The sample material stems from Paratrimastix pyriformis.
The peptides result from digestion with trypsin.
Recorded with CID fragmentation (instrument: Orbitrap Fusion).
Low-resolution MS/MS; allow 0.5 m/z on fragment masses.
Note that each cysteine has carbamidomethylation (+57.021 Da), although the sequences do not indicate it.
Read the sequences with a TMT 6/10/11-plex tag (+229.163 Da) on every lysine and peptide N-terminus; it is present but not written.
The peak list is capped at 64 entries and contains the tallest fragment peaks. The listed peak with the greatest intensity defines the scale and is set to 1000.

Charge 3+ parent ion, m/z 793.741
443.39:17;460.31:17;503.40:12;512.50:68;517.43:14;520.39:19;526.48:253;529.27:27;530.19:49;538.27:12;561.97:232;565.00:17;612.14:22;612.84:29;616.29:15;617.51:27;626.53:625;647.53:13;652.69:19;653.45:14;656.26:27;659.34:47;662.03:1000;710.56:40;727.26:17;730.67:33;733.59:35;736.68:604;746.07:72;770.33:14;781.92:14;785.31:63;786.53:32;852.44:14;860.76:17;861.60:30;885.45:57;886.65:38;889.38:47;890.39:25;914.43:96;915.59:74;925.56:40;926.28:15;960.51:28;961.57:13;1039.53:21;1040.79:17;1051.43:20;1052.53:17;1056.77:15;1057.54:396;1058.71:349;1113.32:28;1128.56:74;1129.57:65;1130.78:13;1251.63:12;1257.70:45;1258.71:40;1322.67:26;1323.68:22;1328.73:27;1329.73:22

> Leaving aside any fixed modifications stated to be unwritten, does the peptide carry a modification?
None.

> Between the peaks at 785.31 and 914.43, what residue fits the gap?
Gap 129.12: glutamate (E), residue mass 129.04.

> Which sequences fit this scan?
  ETPVEEHAEAPATEEKPG (0.99)

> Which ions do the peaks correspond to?
662.03: b10++ | 626.53: b9++ | 736.68: b16+++ | 1057.54: y8 | 526.48: b7++ or y13-H2O+++ | 561.97: b8++ | 914.43: b6 | 1128.56: y9 | 746.07: b12++ | 1129.57: y9 iso1 | 785.31: b5 | 530.19: y3 | 889.38: y6 | 659.34: y4 | 1257.70: y10 | 1258.71: y10 iso1 | 925.56: b15++ | 1328.73: y11 | 1322.67: b10 | 890.39: y6 iso1 | 1323.68: b10 iso1 | 1329.73: y11 iso1 | 1039.53: y8-H2O

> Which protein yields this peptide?
Hyaluronan/mRNA-binding protein domain-containing protein (PAPYR_10430, A0ABQ8U5Z8), residues 111 to 128.